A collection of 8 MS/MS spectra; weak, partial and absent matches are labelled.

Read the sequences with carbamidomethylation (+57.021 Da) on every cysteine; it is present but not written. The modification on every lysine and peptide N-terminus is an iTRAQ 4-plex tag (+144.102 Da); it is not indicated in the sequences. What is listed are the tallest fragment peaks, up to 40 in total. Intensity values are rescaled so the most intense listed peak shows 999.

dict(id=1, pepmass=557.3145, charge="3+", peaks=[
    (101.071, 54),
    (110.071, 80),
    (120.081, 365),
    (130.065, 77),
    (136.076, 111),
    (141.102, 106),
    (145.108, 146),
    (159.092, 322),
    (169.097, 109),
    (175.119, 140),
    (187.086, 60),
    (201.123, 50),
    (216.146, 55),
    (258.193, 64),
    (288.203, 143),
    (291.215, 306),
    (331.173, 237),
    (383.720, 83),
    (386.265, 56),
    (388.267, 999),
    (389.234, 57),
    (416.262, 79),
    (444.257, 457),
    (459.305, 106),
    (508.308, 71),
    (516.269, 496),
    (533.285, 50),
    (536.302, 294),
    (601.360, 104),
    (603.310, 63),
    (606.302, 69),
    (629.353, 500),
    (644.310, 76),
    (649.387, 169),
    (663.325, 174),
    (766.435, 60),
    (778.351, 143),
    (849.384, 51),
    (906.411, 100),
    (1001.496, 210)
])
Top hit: AWNIWADIPAPK (99%)
Protein: Alpha-aminoadipic semialdehyde dehydrogenase (Aldh7a1, Q9DBF1); Observed mass: 1668.922 Da; Order not shown by the fragments: W2-N3, W5-D7, I8-P9
Peak assignments:
- internal PA-CO, 141.10
- whole tag, 145.11
- immonium W, 159.09
- internal PA, 169.10
- b1, 216.15
- y1, 291.22
- y2, 388.27
- y3, 459.31
- b3, 516.27
- a4, 601.36
- b4, 629.35
- b7, 1001.50

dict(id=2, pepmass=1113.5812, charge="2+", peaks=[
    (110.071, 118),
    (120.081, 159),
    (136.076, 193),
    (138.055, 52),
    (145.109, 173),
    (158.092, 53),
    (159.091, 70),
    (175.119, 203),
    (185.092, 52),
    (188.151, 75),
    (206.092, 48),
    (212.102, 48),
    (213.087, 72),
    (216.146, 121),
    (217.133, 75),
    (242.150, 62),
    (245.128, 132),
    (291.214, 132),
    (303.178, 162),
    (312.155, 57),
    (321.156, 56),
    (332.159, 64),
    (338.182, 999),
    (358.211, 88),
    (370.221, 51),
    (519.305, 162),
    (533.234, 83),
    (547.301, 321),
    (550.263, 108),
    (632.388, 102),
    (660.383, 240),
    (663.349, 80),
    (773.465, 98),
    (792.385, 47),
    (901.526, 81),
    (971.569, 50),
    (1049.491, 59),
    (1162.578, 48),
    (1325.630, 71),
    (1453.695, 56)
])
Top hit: ASPFLLQYIQEEIPDYR (99%)
Protein: Phosphoribosyl pyrophosphate synthase-associated protein 2 (Prpsap2, Q8R574); Observed mass: 2225.148 Da; Order not shown by the fragments: P3-F4, Q10-E11, P14-D15
Peak assignments:
- immonium F, 120.08
- immonium Y, 136.08
- whole tag, 145.11
- y1-NH3, 158.09
- y1, 175.12
- internal SP, 185.09
- a1, 188.15
- internal PD, 213.09
- b1, 216.15
- internal PF-CO, 217.13
- internal LQ, 242.15
- internal PF, 245.13
- b2, 303.18
- y2-NH3, 321.16
- internal SPF, 332.16
- y2, 338.18
- internal PFL, 358.21
- a4, 519.31
- y4-NH3, 533.23
- b4, 547.30
- y4, 550.26
- a5, 632.39
- b5, 660.38
- y5, 663.35
- b6, 773.47
- y6, 792.39
- b7, 901.53
- y8, 1049.49
- y9, 1162.58
- y10, 1325.63
- y11, 1453.70

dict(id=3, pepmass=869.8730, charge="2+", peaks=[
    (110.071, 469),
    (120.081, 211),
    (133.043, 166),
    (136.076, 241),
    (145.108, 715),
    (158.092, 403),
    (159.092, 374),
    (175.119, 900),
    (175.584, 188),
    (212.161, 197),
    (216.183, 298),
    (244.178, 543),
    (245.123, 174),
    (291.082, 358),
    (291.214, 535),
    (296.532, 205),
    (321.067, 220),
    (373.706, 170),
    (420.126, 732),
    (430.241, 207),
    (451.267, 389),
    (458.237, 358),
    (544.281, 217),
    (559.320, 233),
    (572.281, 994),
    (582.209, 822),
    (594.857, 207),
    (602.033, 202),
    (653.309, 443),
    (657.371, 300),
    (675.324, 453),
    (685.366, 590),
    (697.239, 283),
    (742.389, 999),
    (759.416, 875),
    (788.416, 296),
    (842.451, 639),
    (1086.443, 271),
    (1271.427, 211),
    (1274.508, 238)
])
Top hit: VYMDFLEDCCSR (90%)
Protein: Afamin (Afm, O89020); Observed mass: 1737.731 Da; Order not shown by the fragments: Y2-D4, F5-E7, C9-S11
Peak assignments:
- immonium F, 120.08
- immonium C(cam), 133.04
- immonium Y, 136.08
- whole tag, 145.11
- y1-NH3, 158.09
- y1, 175.12
- a1, 216.18
- b1, 244.18
- y2-NH3, 245.12
- y4, 582.21
- b4, 653.31
- y5, 697.24
- y8, 1086.44

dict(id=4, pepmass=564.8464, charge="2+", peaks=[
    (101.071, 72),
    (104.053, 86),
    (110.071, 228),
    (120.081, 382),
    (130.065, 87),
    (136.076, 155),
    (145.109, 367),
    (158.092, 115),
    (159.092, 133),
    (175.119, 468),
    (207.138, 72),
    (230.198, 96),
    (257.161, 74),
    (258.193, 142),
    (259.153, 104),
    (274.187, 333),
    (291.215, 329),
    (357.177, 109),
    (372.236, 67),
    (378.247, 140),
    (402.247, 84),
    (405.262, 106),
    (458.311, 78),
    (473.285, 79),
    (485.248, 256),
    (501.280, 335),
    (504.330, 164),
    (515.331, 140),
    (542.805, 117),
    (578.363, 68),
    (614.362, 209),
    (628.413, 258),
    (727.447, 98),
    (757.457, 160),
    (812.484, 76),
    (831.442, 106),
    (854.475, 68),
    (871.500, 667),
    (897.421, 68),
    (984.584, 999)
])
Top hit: LNEILQVR (99%)
Protein: Eukaryotic translation initiation factor 3 subunit C (Eif3c, Q8R1B4); Observed mass: 1127.678 Da; Order not shown by the fragments: none
Peak assignments:
- immonium Q, 101.07
- whole tag, 145.11
- y1-NH3, 158.09
- y1, 175.12
- a1, 230.20
- y2-NH3, 257.16
- b1, 258.19
- y2, 274.19
- internal NEI, 357.18
- b2, 372.24
- y3, 402.25
- a3, 473.29
- b3, 501.28
- y4, 515.33
- b4, 614.36
- y5, 628.41
- b5, 727.45
- y6, 757.46
- y7-NH3, 854.48
- y7, 871.50

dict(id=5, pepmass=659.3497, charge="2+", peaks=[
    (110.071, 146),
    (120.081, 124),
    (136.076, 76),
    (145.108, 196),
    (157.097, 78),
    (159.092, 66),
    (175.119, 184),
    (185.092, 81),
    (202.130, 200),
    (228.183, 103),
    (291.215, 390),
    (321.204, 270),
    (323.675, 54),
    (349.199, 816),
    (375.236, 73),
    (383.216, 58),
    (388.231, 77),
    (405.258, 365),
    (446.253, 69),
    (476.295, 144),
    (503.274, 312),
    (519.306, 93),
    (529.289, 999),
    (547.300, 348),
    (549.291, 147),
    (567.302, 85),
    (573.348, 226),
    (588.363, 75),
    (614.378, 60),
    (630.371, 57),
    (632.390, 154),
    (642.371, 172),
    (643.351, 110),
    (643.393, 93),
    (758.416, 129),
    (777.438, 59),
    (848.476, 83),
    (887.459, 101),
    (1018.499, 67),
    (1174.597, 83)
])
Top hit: FYLYPDISR (75%); or FYLYPDLSR (15%)
The I/L forms fit the peaks equally well.
Observed mass: 1316.685 Da
Peak assignments (first sequence):
- immonium F, 120.08
- immonium Y, 136.08
- whole tag, 145.11
- y1, 175.12
- y3, 375.24

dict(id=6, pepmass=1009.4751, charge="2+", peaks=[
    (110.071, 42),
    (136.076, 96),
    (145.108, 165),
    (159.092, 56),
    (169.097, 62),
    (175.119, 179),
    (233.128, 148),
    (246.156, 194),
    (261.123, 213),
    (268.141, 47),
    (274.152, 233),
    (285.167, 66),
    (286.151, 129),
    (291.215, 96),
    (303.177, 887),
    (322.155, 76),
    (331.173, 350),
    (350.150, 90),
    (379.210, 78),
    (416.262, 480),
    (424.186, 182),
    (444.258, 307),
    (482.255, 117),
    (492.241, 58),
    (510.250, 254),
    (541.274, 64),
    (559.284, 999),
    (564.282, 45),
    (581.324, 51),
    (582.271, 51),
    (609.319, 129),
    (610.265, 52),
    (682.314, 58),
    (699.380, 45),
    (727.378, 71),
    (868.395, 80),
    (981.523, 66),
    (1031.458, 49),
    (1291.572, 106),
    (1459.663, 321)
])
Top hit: EGIDPAPYYWYTDQR (99%)
Protein: Asparagine--tRNA ligase, cytoplasmic (Nars1, Q8BP47); Observed mass: 2016.936 Da; Order not shown by the fragments: P5-A6, P7-Y8, Y11-D13
Peak assignments:
- immonium Y, 136.08
- whole tag, 145.11
- immonium W, 159.09
- internal PA, 169.10
- y1, 175.12
- internal PY-CO, 233.13
- a1, 246.16
- internal PY, 261.12
- b1, 274.15
- y2-H2O, 285.17
- y2-NH3, 286.15
- y2, 303.18
- internal YW-CO, 322.16
- b2, 331.17
- internal YW, 350.15
- a3, 416.26
- internal PYY, 424.19
- b3, 444.26
- b4-H2O, 541.27
- b4, 559.28
- internal PYYW, 610.27
- y5, 682.31
- a6, 699.38
- b6, 727.38
- y6, 868.40
- y7, 1031.46
- y9, 1291.57
- y11, 1459.66

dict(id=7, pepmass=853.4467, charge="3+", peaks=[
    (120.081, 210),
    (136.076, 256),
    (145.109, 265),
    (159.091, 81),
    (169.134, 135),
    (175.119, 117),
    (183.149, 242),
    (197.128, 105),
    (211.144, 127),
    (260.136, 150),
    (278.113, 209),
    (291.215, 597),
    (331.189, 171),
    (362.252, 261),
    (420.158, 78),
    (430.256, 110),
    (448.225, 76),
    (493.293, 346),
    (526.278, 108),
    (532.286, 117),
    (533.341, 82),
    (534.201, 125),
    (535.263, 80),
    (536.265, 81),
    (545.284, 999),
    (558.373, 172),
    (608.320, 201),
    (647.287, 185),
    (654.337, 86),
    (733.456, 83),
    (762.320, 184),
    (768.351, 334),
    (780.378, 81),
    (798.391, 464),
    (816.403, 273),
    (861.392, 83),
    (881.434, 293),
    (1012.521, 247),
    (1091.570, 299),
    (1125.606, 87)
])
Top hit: WVDPSSPVLLNDPILCDMAK (99%)
Protein: Aldo-keto reductase family 1, member C19 (Akr1c19, G3X9Y6); Observed mass: 2557.318 Da; Order not shown by the fragments: P4-S6, P7-V8, L10-D12, P13-I14
Peak assignments:
- whole tag, 145.11
- immonium W, 159.09
- internal PV-CO, 169.13
- internal PI-CO, 183.15
- internal PV, 197.13
- internal PI, 211.14
- y1, 291.22
- b1, 331.19
- y2, 362.25
- b2, 430.26
- y3, 493.29
- b3, 545.28
- y4, 608.32
- y5, 768.35
- b6-H2O, 798.39
- b6, 816.40
- y6, 881.43
- b8, 1012.52
- y8, 1091.57
- b9, 1125.61

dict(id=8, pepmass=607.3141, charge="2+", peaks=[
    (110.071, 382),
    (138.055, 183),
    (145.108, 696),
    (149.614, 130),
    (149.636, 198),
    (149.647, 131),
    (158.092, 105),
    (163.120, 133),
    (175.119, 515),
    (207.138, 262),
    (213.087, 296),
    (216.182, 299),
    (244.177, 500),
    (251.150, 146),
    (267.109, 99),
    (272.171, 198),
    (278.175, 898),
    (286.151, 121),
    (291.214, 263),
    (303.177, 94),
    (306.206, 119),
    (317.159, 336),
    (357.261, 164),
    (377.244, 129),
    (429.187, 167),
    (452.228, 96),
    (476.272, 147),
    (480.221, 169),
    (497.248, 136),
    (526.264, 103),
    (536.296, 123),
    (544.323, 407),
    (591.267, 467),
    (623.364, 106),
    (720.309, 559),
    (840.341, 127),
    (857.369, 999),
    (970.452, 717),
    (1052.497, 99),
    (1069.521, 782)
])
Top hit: VIHECQQR (99%)
Protein: Cullin-2 (Cul2, Q9D4H8); Observed mass: 1212.614 Da; Order not shown by the fragments: C5-Q6
Peak assignments:
- immonium H, 110.07
- whole tag, 145.11
- y1-NH3, 158.09
- y1, 175.12
- a1, 216.18
- b1, 244.18
- internal IH, 251.15
- internal HE, 267.11
- y2-NH3, 286.15
- y2, 303.18
- b2, 357.26
- y6++, 429.19
- y4, 591.27
- b4, 623.36
- y5, 720.31
- y6-NH3, 840.34
- y6, 857.37
- y7, 970.45

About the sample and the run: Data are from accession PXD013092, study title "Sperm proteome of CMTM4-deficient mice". The sample under study is from Mus musculus. Sample conditions: material: sperm; itraq mix: Cmtm4 knockout and wild type. Enzymatic digestion was performed using trypsin. Instrument for these spectra: Q Exactive.